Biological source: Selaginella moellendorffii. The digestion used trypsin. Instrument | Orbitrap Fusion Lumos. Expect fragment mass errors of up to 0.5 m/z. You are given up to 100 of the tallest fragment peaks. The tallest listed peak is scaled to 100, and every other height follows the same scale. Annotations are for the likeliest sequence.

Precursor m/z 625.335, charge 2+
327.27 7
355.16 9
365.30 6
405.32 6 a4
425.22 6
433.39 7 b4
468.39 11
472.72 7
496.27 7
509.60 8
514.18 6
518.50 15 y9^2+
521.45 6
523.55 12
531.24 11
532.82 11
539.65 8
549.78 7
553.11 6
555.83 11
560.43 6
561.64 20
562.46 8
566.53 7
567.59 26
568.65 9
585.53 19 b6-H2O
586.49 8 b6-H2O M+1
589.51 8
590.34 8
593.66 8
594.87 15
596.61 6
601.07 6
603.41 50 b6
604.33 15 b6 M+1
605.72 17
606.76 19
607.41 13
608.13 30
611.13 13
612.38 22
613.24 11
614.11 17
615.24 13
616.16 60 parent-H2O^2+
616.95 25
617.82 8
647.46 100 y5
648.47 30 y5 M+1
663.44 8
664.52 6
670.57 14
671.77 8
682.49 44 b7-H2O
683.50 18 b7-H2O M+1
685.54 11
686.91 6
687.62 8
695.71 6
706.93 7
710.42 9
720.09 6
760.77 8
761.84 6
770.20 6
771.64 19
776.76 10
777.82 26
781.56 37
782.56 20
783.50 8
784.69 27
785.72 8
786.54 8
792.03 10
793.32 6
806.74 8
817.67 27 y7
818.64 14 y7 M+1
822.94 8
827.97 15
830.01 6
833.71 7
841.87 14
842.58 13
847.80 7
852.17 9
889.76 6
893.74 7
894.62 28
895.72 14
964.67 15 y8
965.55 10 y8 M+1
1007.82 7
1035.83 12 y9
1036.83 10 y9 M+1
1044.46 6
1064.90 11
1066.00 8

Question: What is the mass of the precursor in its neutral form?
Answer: The neutral mass is 1248.655 Da, from (m/z − 1.00728) × 2.

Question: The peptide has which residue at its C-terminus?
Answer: Arginine, written R.

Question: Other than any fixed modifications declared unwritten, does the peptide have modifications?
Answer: Yes, the following: oxidation on M9.

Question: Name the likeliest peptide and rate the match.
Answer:
  TLAFGIPIM[Oxidation]DR, confident

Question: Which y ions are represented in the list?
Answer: y5, y7, y8 and y9.